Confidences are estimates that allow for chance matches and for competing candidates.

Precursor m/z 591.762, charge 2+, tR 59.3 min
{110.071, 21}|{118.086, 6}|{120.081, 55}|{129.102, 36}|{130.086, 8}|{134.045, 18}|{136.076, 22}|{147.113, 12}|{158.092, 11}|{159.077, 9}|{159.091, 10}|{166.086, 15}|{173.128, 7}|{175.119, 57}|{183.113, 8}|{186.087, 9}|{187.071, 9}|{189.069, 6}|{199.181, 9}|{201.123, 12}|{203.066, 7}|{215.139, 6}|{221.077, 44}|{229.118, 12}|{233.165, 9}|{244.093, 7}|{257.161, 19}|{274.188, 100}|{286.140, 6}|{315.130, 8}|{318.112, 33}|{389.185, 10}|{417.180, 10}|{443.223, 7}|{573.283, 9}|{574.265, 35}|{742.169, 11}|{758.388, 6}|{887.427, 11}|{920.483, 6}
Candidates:
* ANEYEELISD | 55%
Measured neutral mass: 1181.509 Da
Identified fragments: 134.05 [y1], 221.08 [y2], 186.09 [b2], 315.13 [b3], 203.07 [y2-H2O], 158.09 [a2], 136.08 [immonium Y]

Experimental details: Cleaved with trypsin. Spectra from Orbitrap Exploris 480, fragmentation method HCD.